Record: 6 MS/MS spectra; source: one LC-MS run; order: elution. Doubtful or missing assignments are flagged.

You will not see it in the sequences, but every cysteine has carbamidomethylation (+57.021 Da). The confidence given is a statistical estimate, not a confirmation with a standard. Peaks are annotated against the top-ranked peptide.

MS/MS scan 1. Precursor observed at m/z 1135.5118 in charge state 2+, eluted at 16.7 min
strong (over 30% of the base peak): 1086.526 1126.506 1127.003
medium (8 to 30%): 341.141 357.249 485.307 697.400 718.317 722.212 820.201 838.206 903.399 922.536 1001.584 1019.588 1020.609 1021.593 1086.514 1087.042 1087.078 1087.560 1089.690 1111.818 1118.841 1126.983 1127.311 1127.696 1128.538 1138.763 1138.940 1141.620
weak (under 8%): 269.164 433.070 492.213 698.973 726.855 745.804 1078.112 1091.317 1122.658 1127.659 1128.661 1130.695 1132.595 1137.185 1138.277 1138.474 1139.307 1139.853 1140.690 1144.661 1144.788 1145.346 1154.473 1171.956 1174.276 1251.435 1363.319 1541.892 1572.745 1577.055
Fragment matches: y3 at 357.249; y4 at 485.307; b6-H2O at 820.201; b6 at 838.206; y8 at 922.536; y9-H2O at 1001.584; y9 at 1019.588; precursor-H3PO4++ at 1086.526; precursor-H2O++ at 1126.506; precursor-NH3++ at 1127.003; b10 at 1251.435
Proposed peptide: EEDCHS(+79.97)PTSKPPKPDQPLK
Confidence in the match: probable

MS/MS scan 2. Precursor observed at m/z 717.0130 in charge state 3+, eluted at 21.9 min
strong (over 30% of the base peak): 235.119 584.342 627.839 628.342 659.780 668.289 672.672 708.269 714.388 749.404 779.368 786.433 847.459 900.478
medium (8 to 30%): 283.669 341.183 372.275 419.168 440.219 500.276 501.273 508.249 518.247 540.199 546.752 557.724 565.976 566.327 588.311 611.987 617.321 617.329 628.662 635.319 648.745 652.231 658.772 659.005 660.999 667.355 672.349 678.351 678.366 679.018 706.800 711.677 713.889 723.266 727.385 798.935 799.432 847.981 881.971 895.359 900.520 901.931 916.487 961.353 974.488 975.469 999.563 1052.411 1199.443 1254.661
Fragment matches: y5-H2O++ at 283.669; PDK internal at 341.183; y9++ at 500.276; y5-H2O at 566.327; y5 at 584.342; y12++ at 627.839; y12++ isotope at 628.342; b6 at 652.231; y13++ at 678.366; y14++ at 713.889; b7 at 723.266; y15++ at 749.404; y7 at 786.433; y16++ at 798.935; y16++ isotope at 799.432; y17++ at 847.459; y18-H3PO4++ at 881.971; b9 at 895.359; y8 at 900.478; y19++ at 974.488; y9 at 999.563; y12 at 1254.661
Proposed peptide: NSSS(+79.97)PVAATPASVNTTPDKPK
Confidence in the match: probable

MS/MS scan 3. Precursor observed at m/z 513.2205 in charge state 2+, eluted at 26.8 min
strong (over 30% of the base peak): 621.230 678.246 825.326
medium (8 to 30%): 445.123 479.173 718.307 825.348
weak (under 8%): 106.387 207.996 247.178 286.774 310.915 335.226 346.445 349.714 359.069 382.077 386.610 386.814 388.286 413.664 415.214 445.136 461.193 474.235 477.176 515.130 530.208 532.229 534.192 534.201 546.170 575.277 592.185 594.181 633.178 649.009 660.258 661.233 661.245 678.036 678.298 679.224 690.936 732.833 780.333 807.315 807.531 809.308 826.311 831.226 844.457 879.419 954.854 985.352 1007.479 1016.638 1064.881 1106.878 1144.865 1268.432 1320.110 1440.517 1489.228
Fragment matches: y8-NH3++ at 461.193; b5-H2O at 474.235; y3 at 477.176; y4 at 534.192; y5 at 621.230; y6-NH3 at 661.233; y6 at 678.246; y7-H2O at 807.315; y7 at 825.326
Proposed peptide: SLFGSGY(+79.97)SK
Confidence in the match: confident

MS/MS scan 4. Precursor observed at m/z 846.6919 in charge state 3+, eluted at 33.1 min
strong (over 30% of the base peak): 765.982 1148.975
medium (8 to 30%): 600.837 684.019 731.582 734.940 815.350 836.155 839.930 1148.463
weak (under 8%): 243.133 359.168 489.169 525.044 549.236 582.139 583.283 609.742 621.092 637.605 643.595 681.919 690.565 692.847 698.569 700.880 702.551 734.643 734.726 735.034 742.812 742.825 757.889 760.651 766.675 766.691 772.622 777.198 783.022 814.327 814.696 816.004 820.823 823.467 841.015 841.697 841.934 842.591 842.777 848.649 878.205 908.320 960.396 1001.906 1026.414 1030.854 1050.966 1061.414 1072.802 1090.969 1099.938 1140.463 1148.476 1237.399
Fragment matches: b2 at 243.133; b5-H2O at 583.283; y20+++ at 765.982; precursor-NH3+++ at 841.015; y17-H2O++ at 960.396; y18++ at 1026.414; y19-H3PO4++ at 1050.966; b20-H3PO4++ at 1090.969; y19++ at 1099.938; y20++ at 1148.463
Proposed peptide: EIPFNEDPNPNTHSS(+79.97)GPST(+79.97)PLK
Confidence in the match: unlikely
Competing matches: EIPFNEDPNPNTHS(+79.97)S(+79.97)GPSTPLK [unlikely]; EIPFNEDPNPNTHS(+79.97)SGPST(+79.97)PLK [unlikely]; EIPFNEDPNPNTHSS(+79.97)GPS(+79.97)TPLK [unlikely]

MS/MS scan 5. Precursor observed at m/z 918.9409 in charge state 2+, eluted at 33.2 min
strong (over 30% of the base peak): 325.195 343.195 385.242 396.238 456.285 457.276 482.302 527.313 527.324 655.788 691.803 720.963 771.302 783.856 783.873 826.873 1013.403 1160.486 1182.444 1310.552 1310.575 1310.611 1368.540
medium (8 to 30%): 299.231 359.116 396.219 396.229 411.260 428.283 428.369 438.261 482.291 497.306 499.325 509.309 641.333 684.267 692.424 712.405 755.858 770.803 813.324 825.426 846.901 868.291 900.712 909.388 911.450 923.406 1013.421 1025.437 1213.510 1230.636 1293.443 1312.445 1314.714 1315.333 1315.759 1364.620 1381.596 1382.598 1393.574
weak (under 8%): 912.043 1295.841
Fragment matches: b4 at 343.195; b5 at 456.285; a6 at 499.325; b6-H2O at 509.309; b6 at 527.324; y5 at 641.333; y10++ at 655.788; y14++ at 826.873; y7 at 1013.403; y9 at 1213.510; y10 at 1310.575; y11 at 1381.596; y11 isotope at 1382.598
Proposed peptide: LASALAPSIY(+79.97)EHEDIK
Confidence in the match: probable

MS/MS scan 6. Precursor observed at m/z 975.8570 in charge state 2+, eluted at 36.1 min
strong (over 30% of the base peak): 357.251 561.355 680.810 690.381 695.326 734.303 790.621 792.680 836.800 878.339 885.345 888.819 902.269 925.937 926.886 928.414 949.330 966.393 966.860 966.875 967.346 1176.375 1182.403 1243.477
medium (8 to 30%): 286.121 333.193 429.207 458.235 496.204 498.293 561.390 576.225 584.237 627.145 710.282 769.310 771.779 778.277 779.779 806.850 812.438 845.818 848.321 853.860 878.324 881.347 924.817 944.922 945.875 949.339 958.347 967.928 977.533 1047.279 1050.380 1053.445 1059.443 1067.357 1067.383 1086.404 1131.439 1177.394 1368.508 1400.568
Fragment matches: y2 at 333.193; b5 at 496.204; y3 at 576.225; b7 at 769.310; y12++ at 771.779; y5 at 778.277; y13-NH3++ at 836.800; y14++ at 888.819; precursor-H3PO4++ at 926.886; precursor-H2O++ at 966.860; precursor-NH3++ at 967.346; y8 at 1067.383; b10 at 1086.404; y9 at 1182.403
Proposed peptide: SSSFSSWDDSSDSY(+79.97)WK
Confidence in the match: confident

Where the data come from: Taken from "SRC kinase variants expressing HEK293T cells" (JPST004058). Organism of origin: Homo sapiens. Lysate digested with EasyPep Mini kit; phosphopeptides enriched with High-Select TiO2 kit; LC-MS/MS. Recorded for this sample: strain: HEK293T; material: cell lysate; extract: TiO2 phosphopeptide enrichment. Peptides were generated by digestion with trypsin.